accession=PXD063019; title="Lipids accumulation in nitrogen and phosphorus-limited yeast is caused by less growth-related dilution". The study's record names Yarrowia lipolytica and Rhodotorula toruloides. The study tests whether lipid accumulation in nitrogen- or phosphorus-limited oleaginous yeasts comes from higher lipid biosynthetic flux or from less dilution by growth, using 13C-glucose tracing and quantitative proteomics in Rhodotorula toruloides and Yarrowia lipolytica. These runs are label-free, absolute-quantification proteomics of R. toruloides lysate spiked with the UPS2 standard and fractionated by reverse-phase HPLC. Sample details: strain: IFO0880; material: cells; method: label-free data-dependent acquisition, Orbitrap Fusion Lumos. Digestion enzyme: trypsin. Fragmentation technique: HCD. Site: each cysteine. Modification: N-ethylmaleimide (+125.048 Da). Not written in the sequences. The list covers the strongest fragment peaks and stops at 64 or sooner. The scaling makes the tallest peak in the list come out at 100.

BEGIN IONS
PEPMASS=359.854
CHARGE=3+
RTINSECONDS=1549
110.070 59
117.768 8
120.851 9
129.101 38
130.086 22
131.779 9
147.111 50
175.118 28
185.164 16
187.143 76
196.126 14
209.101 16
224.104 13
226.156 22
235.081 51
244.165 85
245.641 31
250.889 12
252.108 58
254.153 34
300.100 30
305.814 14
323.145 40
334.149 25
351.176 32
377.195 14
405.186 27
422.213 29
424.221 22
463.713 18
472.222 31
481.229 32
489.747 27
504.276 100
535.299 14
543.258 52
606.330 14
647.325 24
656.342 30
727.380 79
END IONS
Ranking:
1. VNHALAN[-17.0265]MPK (75%)
Measured neutral mass: 1076.540 Da
Fragment annotation: {"Imm-H": 110.07, "y1-H2O": 129.10, "y1-NH3": 130.09, "y1": 147.11, "internal-HA": 209.10, "y2-H2O": 226.16, "y2": 244.17, "internal-NH": 252.11, "internal-AN[-17.0265]M": 300.10, "internal-NHA": 323.15, "b3-NH3": 334.15, "b3": 351.18, "b4-NH3": 405.19, "b4": 422.21, "y4": 472.22, "y9-NH3²⁺": 481.23, "y9²⁺": 489.75, "b5": 535.30, "y5": 543.26, "b6": 606.33, "y6": 656.34, "y7": 727.38}